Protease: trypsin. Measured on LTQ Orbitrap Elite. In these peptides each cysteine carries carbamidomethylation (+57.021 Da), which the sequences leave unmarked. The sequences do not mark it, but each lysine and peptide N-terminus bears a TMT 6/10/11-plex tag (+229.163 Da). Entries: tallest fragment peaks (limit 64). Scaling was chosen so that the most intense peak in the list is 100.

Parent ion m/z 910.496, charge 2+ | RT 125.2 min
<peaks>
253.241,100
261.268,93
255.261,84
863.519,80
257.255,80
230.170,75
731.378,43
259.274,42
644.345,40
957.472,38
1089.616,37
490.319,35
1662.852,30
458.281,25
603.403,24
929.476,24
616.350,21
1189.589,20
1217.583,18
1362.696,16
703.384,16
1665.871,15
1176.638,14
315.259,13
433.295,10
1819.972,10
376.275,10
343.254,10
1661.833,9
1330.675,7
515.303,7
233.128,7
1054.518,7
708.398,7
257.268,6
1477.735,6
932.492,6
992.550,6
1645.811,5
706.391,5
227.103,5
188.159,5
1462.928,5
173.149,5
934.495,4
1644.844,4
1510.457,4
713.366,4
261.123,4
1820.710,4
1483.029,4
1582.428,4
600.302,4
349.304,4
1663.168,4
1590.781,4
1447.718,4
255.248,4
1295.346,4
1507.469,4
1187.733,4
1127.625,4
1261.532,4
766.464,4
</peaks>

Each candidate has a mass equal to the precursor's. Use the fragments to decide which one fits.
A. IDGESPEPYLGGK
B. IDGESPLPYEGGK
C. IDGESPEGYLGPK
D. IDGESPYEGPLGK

The answer is A. The counts of b and y ions that match are 20 for A, 14 for B, 13 for C and 12 for D.

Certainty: secure
Fragment matches: y1 at 376.275 | y2 at 433.295 | y3 at 490.319 | y4 at 603.403 | y5 at 766.464 | y6 at 863.519 | y7 at 992.550 | y8 at 1089.616 | y9 at 1176.638 | y11 at 1362.696 | y12 at 1477.735 | b1 at 343.254 | b2 at 458.281 | b3 at 515.303 | b4 at 644.345 | b5 at 731.378 | b7 at 957.472 | b8 at 1054.518 | b9 at 1217.583 | b10 at 1330.675 | b5-H2O at 713.366 | a1 at 315.259 | a4 at 616.350 | a5 at 703.384 | a7 at 929.476 | a9 at 1189.589 | parent at 1819.972 | internal PEPYL at 600.302 | whole tag at 230.170